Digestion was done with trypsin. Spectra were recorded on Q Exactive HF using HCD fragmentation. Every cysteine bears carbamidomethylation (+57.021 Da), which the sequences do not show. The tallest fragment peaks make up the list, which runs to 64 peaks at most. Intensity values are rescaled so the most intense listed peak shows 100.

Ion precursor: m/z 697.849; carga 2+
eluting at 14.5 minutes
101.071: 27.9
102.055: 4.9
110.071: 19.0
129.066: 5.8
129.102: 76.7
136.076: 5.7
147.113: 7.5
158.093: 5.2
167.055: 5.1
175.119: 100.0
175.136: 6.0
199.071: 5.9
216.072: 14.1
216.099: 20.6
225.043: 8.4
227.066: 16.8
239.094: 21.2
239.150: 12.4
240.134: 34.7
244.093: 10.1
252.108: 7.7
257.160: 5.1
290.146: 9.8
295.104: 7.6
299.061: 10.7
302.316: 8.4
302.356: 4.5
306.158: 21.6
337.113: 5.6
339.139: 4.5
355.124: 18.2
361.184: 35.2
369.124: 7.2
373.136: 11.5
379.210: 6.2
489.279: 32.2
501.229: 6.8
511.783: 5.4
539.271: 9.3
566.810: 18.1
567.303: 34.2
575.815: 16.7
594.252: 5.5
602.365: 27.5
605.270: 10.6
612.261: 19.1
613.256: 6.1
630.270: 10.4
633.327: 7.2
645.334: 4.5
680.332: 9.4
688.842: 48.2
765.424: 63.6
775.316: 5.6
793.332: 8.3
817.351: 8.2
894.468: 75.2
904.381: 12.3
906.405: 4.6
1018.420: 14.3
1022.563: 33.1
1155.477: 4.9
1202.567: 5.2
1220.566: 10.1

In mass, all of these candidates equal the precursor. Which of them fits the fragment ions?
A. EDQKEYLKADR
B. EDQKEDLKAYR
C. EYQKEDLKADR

A, peptide EDQKEYLKADR. Counting the matched b and y ions gives 16 for A, 11 for B and 9 for C.

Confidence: 99%
Peak annotations:
m/z 175.119: y1
m/z 290.146: y2
m/z 361.184: y3
m/z 489.279: y4
m/z 602.365: y5
m/z 765.424: y6
m/z 894.468: y7
m/z 1022.563: y8
m/z 511.783: y8++
m/z 575.815: y9++
m/z 633.327: y10++
m/z 373.136: b3
m/z 501.229: b4
m/z 630.270: b5
m/z 793.332: b6
m/z 1220.566: b10
m/z 158.093: y1-NH3
m/z 566.810: y9-H2O++
m/z 567.303: y9-NH3++
m/z 227.066: b2-H2O
m/z 355.124: b3-H2O
m/z 612.261: b5-H2O
m/z 775.316: b6-H2O
m/z 1202.567: b10-H2O
m/z 102.055: a1
m/z 688.842: precursor-H2O++
m/z 216.099: internal-DQ-CO
m/z 244.093: internal-DQ
m/z 257.160: internal-QK
m/z 101.071: imm(Q)
m/z 136.076: imm(Y)